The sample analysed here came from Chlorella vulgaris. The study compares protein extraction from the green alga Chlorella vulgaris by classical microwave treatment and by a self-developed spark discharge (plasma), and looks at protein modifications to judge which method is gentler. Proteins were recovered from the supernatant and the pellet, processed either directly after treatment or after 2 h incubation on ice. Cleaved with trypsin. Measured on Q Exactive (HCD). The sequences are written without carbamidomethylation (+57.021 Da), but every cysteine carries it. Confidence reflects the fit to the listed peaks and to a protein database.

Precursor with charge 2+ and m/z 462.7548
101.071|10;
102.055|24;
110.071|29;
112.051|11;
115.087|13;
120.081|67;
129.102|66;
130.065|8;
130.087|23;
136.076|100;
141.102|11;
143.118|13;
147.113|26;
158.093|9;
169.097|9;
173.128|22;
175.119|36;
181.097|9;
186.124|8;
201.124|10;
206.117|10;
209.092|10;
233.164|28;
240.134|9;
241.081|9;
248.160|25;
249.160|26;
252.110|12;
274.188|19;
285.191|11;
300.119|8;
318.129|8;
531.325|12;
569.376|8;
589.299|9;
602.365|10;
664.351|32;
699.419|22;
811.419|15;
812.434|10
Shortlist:
- IFSETVTK (confidence 98%)
Formula: C42H69N9O14
Monoisotopic mass: 923.4964 Da
Error: -1.5 ppm
Intensity explained: 40%
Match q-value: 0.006
Taxon: Chlorella vulgaris
Stretches of unproven order: S3-V6
Peak labels:
imm(E) 102.06
imm(F) 120.08
y1-18 129.10
y1-17 130.09
y1 147.11
a2 233.16
y2 248.16
internal SET-18 300.12
internal SET 318.13
y6 664.35
y7 811.42